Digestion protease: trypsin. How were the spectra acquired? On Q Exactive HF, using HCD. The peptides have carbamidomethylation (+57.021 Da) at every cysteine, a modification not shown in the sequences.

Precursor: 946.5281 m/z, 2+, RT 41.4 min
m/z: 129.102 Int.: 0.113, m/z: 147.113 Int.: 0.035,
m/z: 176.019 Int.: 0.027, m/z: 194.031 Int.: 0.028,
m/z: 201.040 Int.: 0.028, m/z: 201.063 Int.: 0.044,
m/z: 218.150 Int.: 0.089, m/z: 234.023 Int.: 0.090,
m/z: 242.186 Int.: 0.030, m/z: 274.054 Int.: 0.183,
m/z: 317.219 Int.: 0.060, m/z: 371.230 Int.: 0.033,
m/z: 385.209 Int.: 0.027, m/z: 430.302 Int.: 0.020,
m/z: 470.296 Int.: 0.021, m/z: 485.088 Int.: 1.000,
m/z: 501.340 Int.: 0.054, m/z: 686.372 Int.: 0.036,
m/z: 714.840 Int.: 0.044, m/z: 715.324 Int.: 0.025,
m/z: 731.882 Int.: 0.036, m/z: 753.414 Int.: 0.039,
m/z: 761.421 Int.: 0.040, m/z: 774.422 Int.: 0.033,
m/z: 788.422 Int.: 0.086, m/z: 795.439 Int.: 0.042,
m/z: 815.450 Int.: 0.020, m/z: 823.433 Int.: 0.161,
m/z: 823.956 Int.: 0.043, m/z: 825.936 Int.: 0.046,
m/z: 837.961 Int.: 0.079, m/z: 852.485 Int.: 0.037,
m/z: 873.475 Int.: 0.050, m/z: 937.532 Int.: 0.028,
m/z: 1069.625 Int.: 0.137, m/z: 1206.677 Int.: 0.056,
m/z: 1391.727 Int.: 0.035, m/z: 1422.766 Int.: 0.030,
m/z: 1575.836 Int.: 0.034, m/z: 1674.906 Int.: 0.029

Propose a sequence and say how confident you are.
LKEVSEHPEKVDALVAK [confident]

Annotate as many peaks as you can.
823.43 -> b7 | 1069.63 -> y10 | 129.10 -> y1-H2O | 218.15 -> y2 | 788.42 -> b14^2 | 837.96 -> b15^2 | 317.22 -> y3 | 1206.68 -> y11 | 501.34 -> y5 | 873.48 -> b16^2 | 825.94 -> y15^2 | 795.44 -> a7 | 761.42 -> y14^2 | 731.88 -> b13^2 | 686.37 -> b6 | 1391.73 -> b12 | 147.11 -> y1 | 1575.84 -> b14 | 371.23 -> b3 | 1422.77 -> y13 | 242.19 -> b2 | 1674.91 -> b15 | 937.53 -> precursor-H2O^2 | 470.30 -> b4 | 430.30 -> y4

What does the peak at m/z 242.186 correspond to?
m/z 242.186 is due to b2, that is, the first 2 residues (LK), charge 1+.